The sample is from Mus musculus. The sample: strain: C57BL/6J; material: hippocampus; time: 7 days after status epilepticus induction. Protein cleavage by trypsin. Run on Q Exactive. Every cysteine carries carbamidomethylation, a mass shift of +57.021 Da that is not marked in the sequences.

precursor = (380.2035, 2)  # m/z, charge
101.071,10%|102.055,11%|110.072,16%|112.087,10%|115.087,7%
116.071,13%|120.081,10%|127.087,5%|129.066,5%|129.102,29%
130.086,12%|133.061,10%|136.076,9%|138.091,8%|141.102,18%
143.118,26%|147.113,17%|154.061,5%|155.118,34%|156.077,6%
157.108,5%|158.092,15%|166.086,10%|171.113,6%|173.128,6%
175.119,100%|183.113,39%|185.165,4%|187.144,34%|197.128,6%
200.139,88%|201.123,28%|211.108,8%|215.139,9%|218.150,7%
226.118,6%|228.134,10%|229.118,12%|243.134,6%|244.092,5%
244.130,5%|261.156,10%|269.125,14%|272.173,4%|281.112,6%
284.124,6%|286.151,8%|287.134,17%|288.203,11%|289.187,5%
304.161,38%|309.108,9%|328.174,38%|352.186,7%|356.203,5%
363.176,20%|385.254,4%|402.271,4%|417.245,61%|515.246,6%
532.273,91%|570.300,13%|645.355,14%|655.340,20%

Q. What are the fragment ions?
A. [(147.113, "y1"), (218.150, "y2"), (289.187, "y3"), (532.273, "y5"), (645.355, "y6"), (228.134, "b2"), (129.102, "y1-H2O"), (130.086, "y1-NH3"), (201.123, "y2-NH3"), (515.246, "y5-NH3"), (211.108, "b2-NH3"), (200.139, "a2"), (101.071, "imm. Q")]

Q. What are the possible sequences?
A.
1) NLQDAAK (prob. 99%)